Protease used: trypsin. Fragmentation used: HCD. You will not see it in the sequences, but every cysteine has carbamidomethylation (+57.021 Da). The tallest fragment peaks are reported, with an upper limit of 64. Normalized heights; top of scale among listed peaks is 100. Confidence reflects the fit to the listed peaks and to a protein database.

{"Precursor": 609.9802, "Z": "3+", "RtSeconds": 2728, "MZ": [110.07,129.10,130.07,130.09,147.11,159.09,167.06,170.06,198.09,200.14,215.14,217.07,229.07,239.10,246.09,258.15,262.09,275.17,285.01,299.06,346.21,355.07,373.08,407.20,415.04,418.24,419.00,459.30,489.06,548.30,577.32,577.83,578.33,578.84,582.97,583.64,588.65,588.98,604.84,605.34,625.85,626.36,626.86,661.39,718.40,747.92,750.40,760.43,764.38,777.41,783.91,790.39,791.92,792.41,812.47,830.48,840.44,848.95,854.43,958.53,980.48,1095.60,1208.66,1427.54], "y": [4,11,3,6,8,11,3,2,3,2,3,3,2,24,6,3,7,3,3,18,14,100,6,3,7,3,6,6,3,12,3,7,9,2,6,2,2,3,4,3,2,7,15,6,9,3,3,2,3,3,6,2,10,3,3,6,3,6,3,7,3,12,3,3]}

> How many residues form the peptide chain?
15 amino acid residues.

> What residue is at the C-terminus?
K, lysine.

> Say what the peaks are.
346.21 (y3), 1095.60 (y9), 548.30 (y9 2+), 129.10 (y1-H2O), 791.92 (y13 2+), 718.40 (y12 2+), 147.11 (y1), 958.53 (y8), 848.95 (y14 2+), 130.09 (y1-NH3), 246.09 (b2), 830.48 (y7), 661.39 (y11 2+), 459.30 (y4), 110.07 (imm H), 604.84 (y10 2+), 588.98 (prec-CH4SO 3+ iso1), 275.17 (y2), 812.47 (y7-H2O), 840.44 (y14-NH3 2+), 258.15 (y2-NH3), 229.07 (b2-NH3), 588.65 (prec-CH4SO 3+)

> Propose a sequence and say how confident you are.
MNM[+15.9949]NILHQEELIAQK - 0.99